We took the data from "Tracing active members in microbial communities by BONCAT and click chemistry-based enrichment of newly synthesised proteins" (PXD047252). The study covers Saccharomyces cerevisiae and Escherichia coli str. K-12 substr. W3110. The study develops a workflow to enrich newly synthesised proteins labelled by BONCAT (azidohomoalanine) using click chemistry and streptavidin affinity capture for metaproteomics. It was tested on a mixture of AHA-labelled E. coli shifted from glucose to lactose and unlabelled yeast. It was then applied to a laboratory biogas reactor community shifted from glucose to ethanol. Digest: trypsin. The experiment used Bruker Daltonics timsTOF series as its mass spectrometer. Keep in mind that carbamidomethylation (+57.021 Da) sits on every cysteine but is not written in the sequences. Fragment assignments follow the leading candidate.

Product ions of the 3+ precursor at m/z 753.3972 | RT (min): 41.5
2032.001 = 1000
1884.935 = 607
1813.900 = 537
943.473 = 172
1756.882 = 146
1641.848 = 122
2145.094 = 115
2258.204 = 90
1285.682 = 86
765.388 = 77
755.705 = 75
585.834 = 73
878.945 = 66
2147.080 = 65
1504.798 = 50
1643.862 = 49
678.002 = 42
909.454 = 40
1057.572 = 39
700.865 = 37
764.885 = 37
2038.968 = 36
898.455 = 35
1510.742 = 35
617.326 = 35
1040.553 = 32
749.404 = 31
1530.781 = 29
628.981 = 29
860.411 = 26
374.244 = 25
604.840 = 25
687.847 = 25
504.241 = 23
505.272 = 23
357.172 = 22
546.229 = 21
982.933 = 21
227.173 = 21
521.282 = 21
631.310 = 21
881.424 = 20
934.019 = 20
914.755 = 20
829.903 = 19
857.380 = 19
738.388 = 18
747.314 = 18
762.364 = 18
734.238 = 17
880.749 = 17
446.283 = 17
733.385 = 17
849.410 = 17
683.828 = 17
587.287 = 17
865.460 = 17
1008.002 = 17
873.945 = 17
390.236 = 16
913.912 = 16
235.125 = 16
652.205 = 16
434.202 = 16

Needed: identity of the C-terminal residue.
Residue: arginine (R).

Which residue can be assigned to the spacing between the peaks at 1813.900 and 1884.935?
Gap: 71.035 | Match: alanine (A) | Residue mass: 71.037

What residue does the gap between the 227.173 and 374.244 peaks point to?
Gap 147.071: phenylalanine (F), residue mass 147.068.

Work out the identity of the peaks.
- 2032.001: y19
- 1884.935: y18
- 1813.900: y17
- 1756.882: y16
- 1641.848: y15
- 2145.094: y20
- 1285.682: y12
- 585.834: y11 2+
- 878.945: y16 2+
- 678.002: y19 3+
- 1057.572: y10
- 700.865: y13 2+
- 764.885: y14 2+
- 898.455: y17-H2O 2+
- 1510.742: y14-H2O
- 617.326: b6
- 1040.553: y10-NH3
- 628.981: y18 3+
- 374.244: b3
- 505.272: y5
- 227.173: b2
- 733.385: y7
- 1008.002: y19-NH3 2+

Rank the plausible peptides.
1) ILFAGDLQDDLPARLDTAASR: 99%